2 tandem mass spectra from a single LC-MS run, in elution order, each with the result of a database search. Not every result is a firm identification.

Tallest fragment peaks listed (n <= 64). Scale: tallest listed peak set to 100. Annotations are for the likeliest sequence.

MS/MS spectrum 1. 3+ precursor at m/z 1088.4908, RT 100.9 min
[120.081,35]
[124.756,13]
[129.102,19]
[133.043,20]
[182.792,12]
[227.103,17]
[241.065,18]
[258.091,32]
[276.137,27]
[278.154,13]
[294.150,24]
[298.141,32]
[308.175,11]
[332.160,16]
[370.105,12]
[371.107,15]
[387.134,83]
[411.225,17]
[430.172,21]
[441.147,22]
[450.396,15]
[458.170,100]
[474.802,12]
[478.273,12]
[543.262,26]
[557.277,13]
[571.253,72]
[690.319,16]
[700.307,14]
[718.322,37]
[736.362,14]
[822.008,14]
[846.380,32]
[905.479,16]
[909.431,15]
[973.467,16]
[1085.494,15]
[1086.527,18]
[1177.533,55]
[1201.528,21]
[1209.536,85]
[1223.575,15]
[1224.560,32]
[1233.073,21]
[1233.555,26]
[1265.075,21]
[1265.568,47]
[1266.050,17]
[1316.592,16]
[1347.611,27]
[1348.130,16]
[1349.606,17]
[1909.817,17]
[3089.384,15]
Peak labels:
  278.15 y2 +MK
  478.27 y4 +SI
  1086.53 y9
  1223.58 y10 +H
  1209.54 y21^2
  258.09 b2 +C[+57.0215]P
  387.13 b3 +E
  458.17 b4 +A
  571.25 b5 +L
  718.32 b6 +F
  846.38 b7 +Q
  1177.53 b10 +PSF
  129.10 y1-H2O
  1265.08 y22-NH3^2
  700.31 b6-H2O
  1909.82 b17-H2O
  133.04 a1
  543.26 a5
  227.10 int. PE
  276.14 int. FQ
  298.14 int. PEA
  308.18 int. GLH
  332.16 int. PSF
  411.23 int. PEAL
  120.08 immonium F
  1265.57 y22-NH3^2 iso1
Sequence: C[+57.0215]PEALFQPSFLGM[+15.9949]ESC[+57.0215]GLHETTYNSIMK
Confidence: good, 85%
Next best: none
Modified residues: carbamidomethylation on C1, oxidation on M13 and carbamidomethylation on C16
Matched intensity: 64%
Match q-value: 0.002

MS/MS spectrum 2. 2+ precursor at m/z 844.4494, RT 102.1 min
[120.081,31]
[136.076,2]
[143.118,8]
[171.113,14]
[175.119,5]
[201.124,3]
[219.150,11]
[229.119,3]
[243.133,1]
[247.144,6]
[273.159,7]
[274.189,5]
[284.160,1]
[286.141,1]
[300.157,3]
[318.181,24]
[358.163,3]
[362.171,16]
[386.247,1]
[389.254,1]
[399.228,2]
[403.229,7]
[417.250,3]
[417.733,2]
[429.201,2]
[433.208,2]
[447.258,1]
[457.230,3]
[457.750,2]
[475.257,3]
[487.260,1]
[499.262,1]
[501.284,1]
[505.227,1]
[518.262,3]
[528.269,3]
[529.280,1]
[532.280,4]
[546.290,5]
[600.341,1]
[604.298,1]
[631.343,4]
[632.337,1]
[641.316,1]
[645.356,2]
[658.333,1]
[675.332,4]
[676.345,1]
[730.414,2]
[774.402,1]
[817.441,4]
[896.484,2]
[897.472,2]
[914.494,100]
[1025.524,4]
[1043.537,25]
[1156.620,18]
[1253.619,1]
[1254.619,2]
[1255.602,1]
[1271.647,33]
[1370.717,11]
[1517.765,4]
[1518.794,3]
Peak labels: no assignments
Sequence: unassigned

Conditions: Digestion protease: trypsin. Note that the instrument was Q Exactive HF.